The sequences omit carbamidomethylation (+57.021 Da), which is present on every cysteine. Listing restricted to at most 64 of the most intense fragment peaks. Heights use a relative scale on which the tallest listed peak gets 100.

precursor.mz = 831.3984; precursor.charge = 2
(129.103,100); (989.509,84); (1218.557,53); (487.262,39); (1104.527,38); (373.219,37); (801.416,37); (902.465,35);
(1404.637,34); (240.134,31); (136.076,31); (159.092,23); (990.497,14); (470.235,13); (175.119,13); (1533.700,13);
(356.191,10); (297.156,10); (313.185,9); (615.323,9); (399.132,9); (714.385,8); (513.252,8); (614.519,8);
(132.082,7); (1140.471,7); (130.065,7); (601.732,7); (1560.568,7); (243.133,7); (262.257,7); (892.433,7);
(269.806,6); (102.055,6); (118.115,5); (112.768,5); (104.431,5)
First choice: KEWNDSTSVQNPTR - very strong, 99%
Elemental formula: C69H108N22O26; Calculated monoisotopic mass: 1660.7805 Da; Matched intensity: 64%; Taxon: Homo sapiens; Neutral mass: 1660.782 Da
Interpreted peaks: 102.055 = Imm-E | 159.092 = Imm-W | 175.119 = y(1) | 240.134 = b(2)-H2O | 356.191 = y(3)-NH3 | 373.219 = y(3) | 470.235 = y(4)-NH3 | 487.262 = y(4) | 615.323 = y(5) | 714.385 = y(6) | 801.416 = y(7) | 902.465 = y(8) | 989.509 = y(9) | 1104.527 = y(10) | 1218.557 = y(11) | 1404.637 = y(12) | 1533.700 = y(13)

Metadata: Species: Homo sapiens. Sample details: strain: SW480; material: cells; health: colon carcinoma; treatment: KP1339; extract: cytoplasmic fraction; method: Q Exactive shotgun proteomics. The enzyme used for digestion was trypsin. How were the ions fragmented? By HCD.